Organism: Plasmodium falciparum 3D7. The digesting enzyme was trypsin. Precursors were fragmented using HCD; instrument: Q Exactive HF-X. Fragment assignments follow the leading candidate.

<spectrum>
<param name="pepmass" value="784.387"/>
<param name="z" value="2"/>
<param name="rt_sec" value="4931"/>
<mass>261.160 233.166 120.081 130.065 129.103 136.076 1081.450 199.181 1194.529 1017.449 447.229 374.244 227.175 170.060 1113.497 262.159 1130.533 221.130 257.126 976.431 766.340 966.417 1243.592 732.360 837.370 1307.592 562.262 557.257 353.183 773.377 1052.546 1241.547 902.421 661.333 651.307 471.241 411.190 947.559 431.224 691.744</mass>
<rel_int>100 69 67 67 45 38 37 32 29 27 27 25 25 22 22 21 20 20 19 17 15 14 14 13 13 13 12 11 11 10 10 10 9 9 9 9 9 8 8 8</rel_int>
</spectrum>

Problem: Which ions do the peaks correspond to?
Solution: y5 651.31; y6 +D 766.34; y7 +A 837.37; y8 +E 966.42; y9 +D 1081.45; y10 +L 1194.53; b2 +LF 261.16; b3 +I 374.24; y7-CH4SO 773.38; y8-CH4SO 902.42; y9-CH4SO 1017.45; y10-CH4SO 1130.53; a2 233.17; IL-CO internal 199.18; IL internal 227.18; ILDE internal 471.24; imm. F 120.08

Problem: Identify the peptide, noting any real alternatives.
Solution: LFILDEADEM[+15.9949]LSR
Reliability: 0.99

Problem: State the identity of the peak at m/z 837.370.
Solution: What appears at m/z 837.370 is y7, namely the last 7 residues (ADEMLSR), charge 1+.

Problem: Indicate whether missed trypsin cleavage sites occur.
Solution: Zero missed sites.

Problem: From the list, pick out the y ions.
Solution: y5, y6, y7, y8, y9 and y10.

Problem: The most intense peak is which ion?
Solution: The peak at m/z 261.160 comes from b2, that is, the first 2 residues (LF), charge 1+.